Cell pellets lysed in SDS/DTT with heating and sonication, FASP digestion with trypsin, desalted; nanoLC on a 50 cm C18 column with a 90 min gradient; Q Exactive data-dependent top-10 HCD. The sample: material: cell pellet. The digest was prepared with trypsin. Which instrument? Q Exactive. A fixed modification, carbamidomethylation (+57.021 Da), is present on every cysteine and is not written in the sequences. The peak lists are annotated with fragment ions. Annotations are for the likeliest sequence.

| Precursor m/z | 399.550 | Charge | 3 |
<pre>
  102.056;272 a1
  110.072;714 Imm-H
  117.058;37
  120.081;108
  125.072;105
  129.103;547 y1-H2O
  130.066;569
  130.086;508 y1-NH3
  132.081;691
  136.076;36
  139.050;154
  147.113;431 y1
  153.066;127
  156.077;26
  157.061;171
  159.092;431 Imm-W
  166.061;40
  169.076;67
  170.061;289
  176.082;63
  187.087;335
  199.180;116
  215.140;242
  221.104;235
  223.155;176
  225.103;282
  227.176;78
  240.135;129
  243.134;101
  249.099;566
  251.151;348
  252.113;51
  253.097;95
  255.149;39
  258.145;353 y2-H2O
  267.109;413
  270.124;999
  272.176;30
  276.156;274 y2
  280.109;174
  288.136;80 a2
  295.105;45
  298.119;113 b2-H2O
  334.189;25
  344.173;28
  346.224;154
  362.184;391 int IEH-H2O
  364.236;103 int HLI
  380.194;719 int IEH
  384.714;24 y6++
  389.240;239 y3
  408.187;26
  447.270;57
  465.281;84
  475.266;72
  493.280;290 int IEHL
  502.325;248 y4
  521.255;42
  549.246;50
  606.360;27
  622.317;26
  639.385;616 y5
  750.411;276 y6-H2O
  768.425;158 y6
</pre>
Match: EWIEHLIEK 99%
Mods: none
Calculated monoisotopic mass: 1195.6237 Da
Intensity explained: 47%
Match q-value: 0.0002
From protein: ABC transporter domain-containing protein (HMPREF9195_02079, A0AA87NKK6)
Order taken from the database: E1-I3